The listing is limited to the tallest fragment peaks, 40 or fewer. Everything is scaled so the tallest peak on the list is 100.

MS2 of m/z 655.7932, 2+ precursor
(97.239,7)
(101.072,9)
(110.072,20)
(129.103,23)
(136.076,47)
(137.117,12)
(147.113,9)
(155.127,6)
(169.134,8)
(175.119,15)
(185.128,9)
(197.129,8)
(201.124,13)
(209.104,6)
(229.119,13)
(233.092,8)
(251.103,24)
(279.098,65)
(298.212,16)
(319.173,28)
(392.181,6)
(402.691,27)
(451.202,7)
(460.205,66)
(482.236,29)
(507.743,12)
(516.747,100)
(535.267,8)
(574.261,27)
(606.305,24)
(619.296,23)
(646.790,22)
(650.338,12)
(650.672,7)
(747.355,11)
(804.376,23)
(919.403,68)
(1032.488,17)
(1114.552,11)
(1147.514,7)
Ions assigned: 175.119 is y1; 319.173 is y3; 482.236 is y4; 619.296 is y5; 747.355 is y6; 804.376 is y7; 402.691 is y7²⁺; 919.403 is y8; 460.205 is y8²⁺; 1032.488 is y9; 516.747 is y9²⁺; 1147.514 is y10; 574.261 is y10²⁺; 279.098 is b2; 392.181 is b3; 451.202 is y8-H2O²⁺; 507.743 is y9-H2O²⁺; 251.103 is a2; 646.790 is p-H2O²⁺; 201.124 is int. DL-CO; 229.119 is int. DL; 101.072 is imm. Q; 110.072 is imm. H; 136.076 is imm. Y
Peptide: YDLN[Deamidated]GQHYGSR - near certain, 99%
Precursor mass error: +2.4 ppm | Neutral mass: 1309.572 Da | Stretches of unproven order: G9-S10

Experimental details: The sample was prepared from Drosophila melanogaster. Sample details: strain: S2R+; material: cells; silac mix: Hakai knockdown (heavy) vs lacZ control knockdown (light), forward. The proteins were cleaved with trypsin. For these measurements the instrument was Q Exactive Plus and fragmentation was done by HCD.